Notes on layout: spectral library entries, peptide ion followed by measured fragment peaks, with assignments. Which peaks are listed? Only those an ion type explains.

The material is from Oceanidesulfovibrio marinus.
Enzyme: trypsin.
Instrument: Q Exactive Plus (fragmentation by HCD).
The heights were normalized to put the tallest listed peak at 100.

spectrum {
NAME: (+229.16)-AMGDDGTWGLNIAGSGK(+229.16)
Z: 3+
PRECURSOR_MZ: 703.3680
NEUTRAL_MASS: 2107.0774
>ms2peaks
159.091 54.7 "W immonium"
230.170 39.5 "tag ion"
285.155 10.4 "internal GLN"
376.275 56.6 "y1"
433.296 34.7 "y2"
471.235 6.8 "internal WGLN"
520.329 20.6 "y3"
577.350 98.5 "y4"
604.295 6.3 "b4"
630.376 6.8 "y5-H2O"
648.387 100.0 "y5"
719.323 10.0 "b5"
761.471 10.6 "y6"
776.343 8.3 "b6"
859.380 16.1 "b7-H2O"
875.516 10.0 "y7"
877.391 35.0 "b7"
1063.470 9.1 "b8"
1120.491 26.7 "b9"
1233.575 6.8 "b10"
1347.620 7.6 "b11"
}
Probability: 0.99